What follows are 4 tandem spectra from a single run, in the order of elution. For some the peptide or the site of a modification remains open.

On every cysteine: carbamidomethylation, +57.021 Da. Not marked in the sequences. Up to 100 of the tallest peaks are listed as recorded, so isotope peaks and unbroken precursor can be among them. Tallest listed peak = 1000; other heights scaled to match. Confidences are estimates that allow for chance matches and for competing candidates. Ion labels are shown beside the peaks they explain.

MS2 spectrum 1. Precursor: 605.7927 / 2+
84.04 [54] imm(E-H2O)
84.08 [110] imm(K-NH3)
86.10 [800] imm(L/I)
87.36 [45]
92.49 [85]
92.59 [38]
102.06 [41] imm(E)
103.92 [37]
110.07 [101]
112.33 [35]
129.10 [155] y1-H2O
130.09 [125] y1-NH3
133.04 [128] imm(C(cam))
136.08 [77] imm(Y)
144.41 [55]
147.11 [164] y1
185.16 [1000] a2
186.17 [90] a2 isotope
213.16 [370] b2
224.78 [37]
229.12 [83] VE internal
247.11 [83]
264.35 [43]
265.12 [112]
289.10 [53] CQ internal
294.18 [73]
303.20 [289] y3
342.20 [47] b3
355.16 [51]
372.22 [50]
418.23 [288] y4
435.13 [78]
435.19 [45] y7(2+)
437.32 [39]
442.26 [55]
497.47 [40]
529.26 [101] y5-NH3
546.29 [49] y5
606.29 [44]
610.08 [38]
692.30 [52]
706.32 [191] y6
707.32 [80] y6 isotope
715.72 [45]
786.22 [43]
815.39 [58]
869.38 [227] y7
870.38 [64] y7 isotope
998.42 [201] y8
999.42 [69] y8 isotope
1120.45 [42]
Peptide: LVEYCQN(deam)GVK
Confidence: 0.99
Next best: n/a
Backbone bonds with an ion: 7 of 9; Residues whose order the peaks leave open: L1-V2, G8-V9

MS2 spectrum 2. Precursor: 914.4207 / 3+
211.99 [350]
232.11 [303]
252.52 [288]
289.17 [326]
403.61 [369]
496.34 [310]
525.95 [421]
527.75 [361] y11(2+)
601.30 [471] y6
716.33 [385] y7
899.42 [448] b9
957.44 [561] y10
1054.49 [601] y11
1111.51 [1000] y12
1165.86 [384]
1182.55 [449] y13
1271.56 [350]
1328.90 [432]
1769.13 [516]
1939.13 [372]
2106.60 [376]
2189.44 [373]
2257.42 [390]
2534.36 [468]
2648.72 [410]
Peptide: GTP(ox)GERGEVGPAGSSGFAGPP(ox)GADGQP(ox)GAR
Confidence: 0.35
Next best: other - 0.65

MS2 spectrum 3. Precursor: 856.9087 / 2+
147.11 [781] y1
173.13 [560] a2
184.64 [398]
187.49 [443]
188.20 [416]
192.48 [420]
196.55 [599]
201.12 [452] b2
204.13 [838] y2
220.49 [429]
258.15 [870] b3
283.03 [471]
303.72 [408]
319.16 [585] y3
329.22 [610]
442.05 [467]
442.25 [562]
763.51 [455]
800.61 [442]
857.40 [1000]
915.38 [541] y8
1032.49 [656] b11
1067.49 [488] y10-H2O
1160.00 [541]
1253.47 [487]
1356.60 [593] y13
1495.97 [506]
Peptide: SLGVAAEGLPDQYADGK with a sodium ion in place of a proton (+21.982 Da) (unlocalised)
Confidence: 0.90
Next best: n/a

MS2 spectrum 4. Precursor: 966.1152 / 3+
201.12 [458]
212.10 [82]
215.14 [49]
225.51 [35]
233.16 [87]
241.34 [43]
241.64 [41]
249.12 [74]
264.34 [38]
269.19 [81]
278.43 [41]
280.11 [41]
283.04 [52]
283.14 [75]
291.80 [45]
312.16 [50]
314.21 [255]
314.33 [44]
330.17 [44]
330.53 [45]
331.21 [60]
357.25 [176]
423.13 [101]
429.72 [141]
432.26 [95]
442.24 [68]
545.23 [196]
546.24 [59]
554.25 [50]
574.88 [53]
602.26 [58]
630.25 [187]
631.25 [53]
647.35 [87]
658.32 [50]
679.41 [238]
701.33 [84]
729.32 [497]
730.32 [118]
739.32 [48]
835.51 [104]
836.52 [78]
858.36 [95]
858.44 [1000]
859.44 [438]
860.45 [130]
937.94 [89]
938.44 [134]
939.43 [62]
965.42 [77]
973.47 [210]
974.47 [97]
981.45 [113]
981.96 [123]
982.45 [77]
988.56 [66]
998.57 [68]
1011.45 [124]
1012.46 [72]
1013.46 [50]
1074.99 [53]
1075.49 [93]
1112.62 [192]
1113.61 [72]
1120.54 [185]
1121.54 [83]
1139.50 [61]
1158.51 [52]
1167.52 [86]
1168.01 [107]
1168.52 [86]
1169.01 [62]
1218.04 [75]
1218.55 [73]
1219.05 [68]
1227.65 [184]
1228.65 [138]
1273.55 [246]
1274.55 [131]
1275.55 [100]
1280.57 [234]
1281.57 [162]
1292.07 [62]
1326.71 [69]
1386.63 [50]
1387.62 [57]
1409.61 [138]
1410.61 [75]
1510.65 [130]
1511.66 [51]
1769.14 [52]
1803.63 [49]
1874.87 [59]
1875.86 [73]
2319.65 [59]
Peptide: not identified

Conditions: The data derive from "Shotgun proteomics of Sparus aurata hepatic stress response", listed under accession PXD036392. Sample species: Sparus aurata. Sample conditions: material: liver; trial: net handling; time: 45 days. Enzymatic digestion was performed using trypsin. Which instrument? Q Exactive.